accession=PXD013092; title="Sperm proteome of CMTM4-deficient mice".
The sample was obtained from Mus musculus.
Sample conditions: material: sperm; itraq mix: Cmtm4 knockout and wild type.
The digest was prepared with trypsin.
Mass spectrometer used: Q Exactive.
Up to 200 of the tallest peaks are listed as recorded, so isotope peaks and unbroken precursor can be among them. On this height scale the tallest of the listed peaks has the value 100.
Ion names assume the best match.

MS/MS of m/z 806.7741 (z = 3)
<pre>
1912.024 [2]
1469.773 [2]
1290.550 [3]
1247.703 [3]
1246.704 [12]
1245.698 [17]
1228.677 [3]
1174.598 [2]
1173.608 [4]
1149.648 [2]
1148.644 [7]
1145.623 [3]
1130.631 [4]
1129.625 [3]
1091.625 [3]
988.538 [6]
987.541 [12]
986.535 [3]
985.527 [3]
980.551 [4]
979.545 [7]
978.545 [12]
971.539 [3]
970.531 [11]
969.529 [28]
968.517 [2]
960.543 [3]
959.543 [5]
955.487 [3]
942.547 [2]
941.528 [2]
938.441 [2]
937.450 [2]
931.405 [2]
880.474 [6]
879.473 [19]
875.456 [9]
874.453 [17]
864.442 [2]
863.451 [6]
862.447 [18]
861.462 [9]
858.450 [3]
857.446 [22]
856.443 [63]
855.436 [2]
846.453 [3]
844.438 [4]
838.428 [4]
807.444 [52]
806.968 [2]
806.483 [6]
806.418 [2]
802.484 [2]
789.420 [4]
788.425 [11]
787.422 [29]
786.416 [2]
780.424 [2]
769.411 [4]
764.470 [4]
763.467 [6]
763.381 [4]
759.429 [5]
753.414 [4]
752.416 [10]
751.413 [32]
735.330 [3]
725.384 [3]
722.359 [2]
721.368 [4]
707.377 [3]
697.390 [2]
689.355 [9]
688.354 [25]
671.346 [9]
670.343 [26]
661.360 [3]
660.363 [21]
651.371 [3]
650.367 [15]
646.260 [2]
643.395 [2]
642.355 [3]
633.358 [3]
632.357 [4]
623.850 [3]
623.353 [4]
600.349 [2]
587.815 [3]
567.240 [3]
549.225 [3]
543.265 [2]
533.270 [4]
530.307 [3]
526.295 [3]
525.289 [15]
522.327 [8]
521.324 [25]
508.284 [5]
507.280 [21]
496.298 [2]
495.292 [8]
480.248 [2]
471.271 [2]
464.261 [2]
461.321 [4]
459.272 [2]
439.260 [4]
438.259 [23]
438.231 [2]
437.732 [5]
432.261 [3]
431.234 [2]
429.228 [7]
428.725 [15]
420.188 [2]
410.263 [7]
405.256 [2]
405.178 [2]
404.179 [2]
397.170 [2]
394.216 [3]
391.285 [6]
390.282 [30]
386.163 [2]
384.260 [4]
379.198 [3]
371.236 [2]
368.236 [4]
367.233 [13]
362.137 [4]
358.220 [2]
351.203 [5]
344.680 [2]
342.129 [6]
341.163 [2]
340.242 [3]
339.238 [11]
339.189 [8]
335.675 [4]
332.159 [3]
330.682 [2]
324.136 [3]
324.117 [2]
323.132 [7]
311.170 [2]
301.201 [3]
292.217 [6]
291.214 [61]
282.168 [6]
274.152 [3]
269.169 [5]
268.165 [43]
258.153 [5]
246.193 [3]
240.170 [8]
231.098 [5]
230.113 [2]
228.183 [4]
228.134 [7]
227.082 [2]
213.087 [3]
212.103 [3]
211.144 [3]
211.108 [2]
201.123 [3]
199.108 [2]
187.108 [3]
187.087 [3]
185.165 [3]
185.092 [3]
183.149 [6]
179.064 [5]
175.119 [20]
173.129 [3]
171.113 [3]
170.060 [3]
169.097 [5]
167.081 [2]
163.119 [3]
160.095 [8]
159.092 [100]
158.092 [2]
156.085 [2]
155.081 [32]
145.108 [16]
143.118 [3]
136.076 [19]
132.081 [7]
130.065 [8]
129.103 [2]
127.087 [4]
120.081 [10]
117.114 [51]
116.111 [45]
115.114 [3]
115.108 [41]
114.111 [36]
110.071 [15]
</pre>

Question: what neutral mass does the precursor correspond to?
First m/z − 1.00728, then × 3: 2417.300 Da.

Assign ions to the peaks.
110.071 is immonium H | 114.111 is reporter | 115.108 is reporter | 115.114 is reporter | 116.111 is reporter | 117.114 is reporter | 127.087 is PG-CO internal | 136.076 is immonium Y | 143.118 is GL-CO internal | 145.108 is cleaved tag | 155.081 is PG internal | 156.085 is PG internal 13C | 159.092 is immonium W | 160.095 is immonium W 13C | 169.097 is VS-H2O internal | 171.113 is GL internal | 173.129 is SL-CO internal | 187.108 is VS internal | 201.123 is SL internal | 212.103 is QT-H2O internal | 213.087 is TE-H2O internal | 228.134 is VQ internal | 230.113 is QT internal | 231.098 is TE internal | 268.165 is PGL internal | 269.169 is PGL internal 13C | 282.168 is b1 | 291.214 is y1 | 292.217 is y1 13C | 335.675 is b5-H2O 2+ | 339.189 is b2 | 341.163 is WPG internal | 344.680 is b5 2+ | 362.137 is TEM internal | 367.233 is PGLV internal | 368.236 is PGLV internal 13C | 390.282 is y2 | 391.285 is y2 13C | 394.216 is b6 2+ | 410.263 is a3 | 428.725 is b7-H2O 2+ | 429.228 is b7-H2O 2+ 13C | 431.234 is y6-H2O 2+ | 437.732 is b7 2+ | 438.231 is b7 2+ 13C | 438.259 is b3 | 439.260 is b3 13C | 495.292 is PGLVQ internal | 496.298 is PGLVQ internal 13C | 507.280 is b4-H2O | 508.284 is b4-H2O 13C | 521.324 is y3 | 522.327 is y3 13C | 525.289 is b4 | 526.295 is b4 13C | 623.353 is y10 2+ | 623.850 is y10 2+ 13C | 632.357 is y4-H2O | 633.358 is y4-H2O 13C | 650.367 is y4 | 651.371 is y4 13C | 660.363 is a5 | 670.343 is b5-H2O | 671.346 is b5-H2O 13C | 688.354 is b5 | 689.355 is b5 13C | 751.413 is y5 | 752.416 is y5 13C | 753.414 is y5 13C2 | 759.429 is a6 | 769.411 is b6-H2O | 787.422 is b6 | 788.425 is b6 13C | 846.453 is a7 | 856.443 is b7-H2O | 857.446 is b7-H2O 13C | 858.450 is b7-H2O 13C2 | 861.462 is y6-H2O | 862.447 is y6-NH3 | 863.451 is y6-NH3 13C | 874.453 is b7 | 875.456 is b7 13C | 879.473 is y6 | 880.474 is y6 13C | 959.543 is a8 | 960.543 is a8 13C | 969.529 is b8-H2O | 970.531 is b8-H2O 13C | 971.539 is b8-H2O 13C2 | 978.545 is y7 | 979.545 is y7 13C | 980.551 is y7 13C2 | 987.541 is b8 | 988.538 is b8 13C | 1091.625 is y8 | 1130.631 is y9-H2O | 1145.623 is a9 | 1148.644 is y9 | 1149.648 is y9 13C | 1173.608 is b9 | 1228.677 is y10-NH3 | 1245.698 is y10 | 1246.704 is y10 13C | 1247.703 is y10 13C2

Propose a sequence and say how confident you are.
(itraq4)-HGVSYVSLWPGLVQTEMVK(itraq4)
Conf.: confident

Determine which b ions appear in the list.
b1, b2, b3, b4, b5, b6, b7, b8 and b9.

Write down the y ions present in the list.
y1, y2, y3, y4, y5, y6, y7, y8, y9 and y10.